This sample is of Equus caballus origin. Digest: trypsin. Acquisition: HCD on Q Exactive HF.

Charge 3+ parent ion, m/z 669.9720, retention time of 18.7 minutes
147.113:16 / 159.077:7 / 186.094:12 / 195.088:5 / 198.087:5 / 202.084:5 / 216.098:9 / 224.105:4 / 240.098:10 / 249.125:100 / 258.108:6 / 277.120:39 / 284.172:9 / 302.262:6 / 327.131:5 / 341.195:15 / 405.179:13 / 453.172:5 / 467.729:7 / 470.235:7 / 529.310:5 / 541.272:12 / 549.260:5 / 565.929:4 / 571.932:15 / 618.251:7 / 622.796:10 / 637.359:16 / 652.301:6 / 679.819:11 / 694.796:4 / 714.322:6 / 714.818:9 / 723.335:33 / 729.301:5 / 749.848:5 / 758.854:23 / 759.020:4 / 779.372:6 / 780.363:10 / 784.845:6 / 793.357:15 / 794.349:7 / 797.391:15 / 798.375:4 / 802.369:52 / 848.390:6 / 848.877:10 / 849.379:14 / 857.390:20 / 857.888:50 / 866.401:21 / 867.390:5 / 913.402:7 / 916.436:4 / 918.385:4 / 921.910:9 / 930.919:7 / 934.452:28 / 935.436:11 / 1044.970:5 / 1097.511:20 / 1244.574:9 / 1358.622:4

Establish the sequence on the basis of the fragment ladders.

The precursor sits at m/z 669.9720 with charge 3+, so the neutral mass is 2006.894 Da.

y ladder from the C-terminus, baseline water + proton = 19.018:
y1 147.113: +128.095 = K
y2 284.172: +137.059 = H
y3 341.195: +57.023 = G
y4 470.235: +129.040 = E
y5 541.272: +71.037 = A
y7 797.391: +256.119 = a mass that would fit Q + Q
y8 934.452: +137.061 = H
y9 1097.511: +163.059 = Y
y10 1244.574: +147.063 = F
y11 1358.622: +114.048 = N
Taking the last y ion from MH+ leaves 649.28 = an unread stretch

b ladder, starting at 1.007 for a proton, read from the N-terminus:
b2 277.120: +276.113 = a gap that could be E + F
b3 405.179: +128.059 = Q

From b 405.179, y 1358.622 and the neutral mass: 245.11 = an unread stretch

So far the sequence reads <276.113>Q<245.11>NFYH<256.119>AEGHK, with masses in place of the unread parts.

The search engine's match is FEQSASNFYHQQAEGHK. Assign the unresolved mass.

The gap of 276.113 is FE, calculated 276.111.
The gap of 245.11 is SAS, calculated 245.101.
The gap of 256.119 is QQ, calculated 256.117.
The whole peptide comes to 2006.887 Da, against 2006.894 measured.

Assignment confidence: 99%
Fragment annotation: a2 at 249.125 | y14^2 at 802.369 | y15-NH3^2 at 857.888 | b2 at 277.120 | y12^2 at 723.335 | y8 at 934.452 | y13^2 at 758.854 | y15^2 at 866.401 | y9 at 1097.511 | y15-H2O^2 at 857.390 | y1 at 147.113 | y7 at 797.391 | y3 at 341.195 | y14-H2O^2 at 793.357 | b3 at 405.179 | y5 at 541.272 | y11^2 at 679.819 | y10^2 at 622.796 | internal EQ-H2O at 240.098 | y7-NH3 at 780.363 | y12-NH3^2 at 714.818 | y16-H2O^2 at 921.910 | y2 at 284.172 | y10 at 1244.574 | internal QS at 216.098 | y4 at 470.235 | y8^2 at 467.729 | y16^2 at 930.919 | internal SA at 159.077 | y6-NH3 at 652.301 | internal EQ at 258.108 | y12-H2O^2 at 714.322 | y7-H2O at 779.372 | internal GH at 195.088 | internal SN at 202.084 | y9^2 at 549.260 | y13-H2O^2 at 749.848 | internal QS-H2O at 198.087 | y8-H2O at 916.436 | y11 at 1358.622